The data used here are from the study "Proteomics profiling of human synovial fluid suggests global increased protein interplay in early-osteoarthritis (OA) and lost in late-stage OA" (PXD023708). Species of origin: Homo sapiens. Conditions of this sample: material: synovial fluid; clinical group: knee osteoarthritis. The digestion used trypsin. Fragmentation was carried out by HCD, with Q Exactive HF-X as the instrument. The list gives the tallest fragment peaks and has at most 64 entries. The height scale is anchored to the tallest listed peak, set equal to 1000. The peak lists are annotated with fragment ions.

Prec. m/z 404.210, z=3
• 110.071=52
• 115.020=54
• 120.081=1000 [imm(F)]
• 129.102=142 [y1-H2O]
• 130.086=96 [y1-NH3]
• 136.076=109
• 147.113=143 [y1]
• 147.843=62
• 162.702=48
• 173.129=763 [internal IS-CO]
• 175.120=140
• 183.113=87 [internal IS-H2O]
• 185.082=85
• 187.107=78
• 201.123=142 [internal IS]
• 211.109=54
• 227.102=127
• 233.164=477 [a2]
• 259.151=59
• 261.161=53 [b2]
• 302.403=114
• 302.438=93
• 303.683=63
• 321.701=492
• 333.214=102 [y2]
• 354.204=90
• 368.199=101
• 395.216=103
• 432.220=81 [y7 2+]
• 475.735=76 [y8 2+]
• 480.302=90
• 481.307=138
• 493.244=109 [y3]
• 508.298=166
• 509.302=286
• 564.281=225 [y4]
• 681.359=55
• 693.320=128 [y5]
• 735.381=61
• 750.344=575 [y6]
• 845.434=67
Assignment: FISLGEAC(+57.02)K(+58.01)K
Posterior probability: 75%
Neutral mass: 1209.608 Da